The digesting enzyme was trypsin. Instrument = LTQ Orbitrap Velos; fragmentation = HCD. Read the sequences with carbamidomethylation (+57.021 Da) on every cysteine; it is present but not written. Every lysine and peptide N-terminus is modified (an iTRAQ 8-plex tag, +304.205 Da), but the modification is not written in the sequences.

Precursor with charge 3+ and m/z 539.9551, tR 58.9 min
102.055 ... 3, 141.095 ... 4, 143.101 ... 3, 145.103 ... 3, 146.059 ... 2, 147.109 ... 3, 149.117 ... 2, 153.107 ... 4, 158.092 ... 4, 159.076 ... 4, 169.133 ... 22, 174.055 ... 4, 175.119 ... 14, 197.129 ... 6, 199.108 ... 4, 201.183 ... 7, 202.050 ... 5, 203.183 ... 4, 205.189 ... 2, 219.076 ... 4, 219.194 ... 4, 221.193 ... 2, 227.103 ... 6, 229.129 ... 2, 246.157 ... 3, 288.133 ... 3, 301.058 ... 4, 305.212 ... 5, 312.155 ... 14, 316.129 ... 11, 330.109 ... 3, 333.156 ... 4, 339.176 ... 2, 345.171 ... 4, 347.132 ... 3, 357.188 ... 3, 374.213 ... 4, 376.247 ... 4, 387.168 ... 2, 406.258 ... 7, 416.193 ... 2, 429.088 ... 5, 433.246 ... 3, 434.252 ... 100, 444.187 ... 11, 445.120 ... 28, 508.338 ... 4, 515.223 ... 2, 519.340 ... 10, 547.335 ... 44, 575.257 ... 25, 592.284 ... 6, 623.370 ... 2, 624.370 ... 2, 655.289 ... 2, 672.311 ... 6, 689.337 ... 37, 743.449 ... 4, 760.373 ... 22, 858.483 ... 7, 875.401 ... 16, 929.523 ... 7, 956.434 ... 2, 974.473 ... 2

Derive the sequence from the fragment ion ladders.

Precursor record: m/z 539.9551 | charge 3+ | neutral mass 1616.843 Da.

From a start of water plus a proton (19.018), the y ions read from the C-terminal end:
y1 175.119: +156.101 = R
y2 246.157: +71.038 = A
y3 374.213: +128.056 = Q
y 592.284: +218.071 = a gap, perhaps A + M(+15.99), or M + S
y 689.337: +97.053 = P
y 760.373: +71.036 = A
y 875.401: +115.028 = D
y 974.473: +99.072 = V
Gap from the last y ion to MH+: 643.38 = a stretch of undetermined residues

b series | from N-terminus | start H+ (1.007):
b1 434.252: +433.245 = E with the terminal +304.21
b2 547.335: +113.083 = L/I
b4 743.449: +196.114 = a gap, perhaps P + V
b5 858.483: +115.034 = D
b6 929.523: +71.040 = A

The complement of y 974.473 lies 97.05 from b 547.335: P

So far the sequence reads ELPVDAP[218.071]QAR, with masses in place of the unread parts. I and L are not distinguished.

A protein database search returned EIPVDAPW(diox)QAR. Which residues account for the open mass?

218.071 Da is W(diox), whose residues add up to 218.069.
Its calculated mass is 1616.847 Da, and the precursor gives 1616.843.

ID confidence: 0.90
Peak labels: 102.055 = immonium E; 158.092 = y1-NH3; 169.133 = int. PV-CO; 175.119 = y1; 197.129 = int. PV; 229.129 = y2-NH3; 246.157 = y2; 288.133 = y4-NH3++; 305.212 = cleaved tag; 312.155 = int. PVD; 316.129 = int. PW(diox); 345.171 = y5++; 347.132 = int. W(diox)Q; 357.188 = y3-NH3; 374.213 = y3; 387.168 = int. APW(diox); 406.258 = a1; 434.252 = b1; 444.187 = int. PW(diox)Q; 515.223 = int. APW(diox)Q; 519.340 = a2; 547.335 = b2; 575.257 = y4-NH3; 592.284 = y4; 672.311 = y5-NH3; 689.337 = y5; 743.449 = b4; 760.373 = y6; 858.483 = b5; 875.401 = y7; 929.523 = b6; 974.473 = y8